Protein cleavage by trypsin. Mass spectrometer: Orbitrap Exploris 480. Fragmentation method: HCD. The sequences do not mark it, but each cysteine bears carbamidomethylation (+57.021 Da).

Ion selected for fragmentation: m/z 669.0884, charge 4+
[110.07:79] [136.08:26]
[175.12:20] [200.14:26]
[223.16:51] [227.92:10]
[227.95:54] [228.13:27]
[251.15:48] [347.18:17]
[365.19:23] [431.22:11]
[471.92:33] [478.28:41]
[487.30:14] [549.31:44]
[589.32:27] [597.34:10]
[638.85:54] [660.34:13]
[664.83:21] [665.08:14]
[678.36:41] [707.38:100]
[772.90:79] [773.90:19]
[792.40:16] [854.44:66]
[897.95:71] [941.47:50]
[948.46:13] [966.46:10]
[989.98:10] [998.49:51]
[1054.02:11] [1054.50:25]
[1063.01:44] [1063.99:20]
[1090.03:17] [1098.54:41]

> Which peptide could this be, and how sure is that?
HLNLAENSSYMHVYRELEQAIR [0.99]

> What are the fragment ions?
175.12 [y1]; 487.30 [y4]; 589.32 [y9 2+]; 638.85 [y10 2+]; 707.38 [y11 2+]; 471.92 [y11 3+]; 772.90 [y12 2+]; 854.44 [y13 2+]; 897.95 [y14 2+]; 941.47 [y15 2+]; 998.49 [y16 2+]; 1063.01 [y17 2+]; 1098.54 [y18 2+]; 251.15 [b2]; 365.19 [b3]; 478.28 [b4]; 549.31 [b5]; 678.36 [b6]; 792.40 [b7]; 966.46 [b9]; 989.98 [y16-NH3 2+]; 1054.50 [y17-NH3 2+]; 347.18 [b3-H2O]; 431.22 [b8-H2O 2+]; 948.46 [b9-H2O]; 223.16 [a2]; 664.83 [precursor-NH3 4+]; 200.14 [internal LN-CO]; 228.13 [internal LN]; 110.07 [immonium H]; 136.08 [immonium Y]; 665.08 [precursor-NH3 4+ isotope]

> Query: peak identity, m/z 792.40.
Peak m/z 792.40 -> b7: the first 7 residues (HLNLAEN), charge 1+.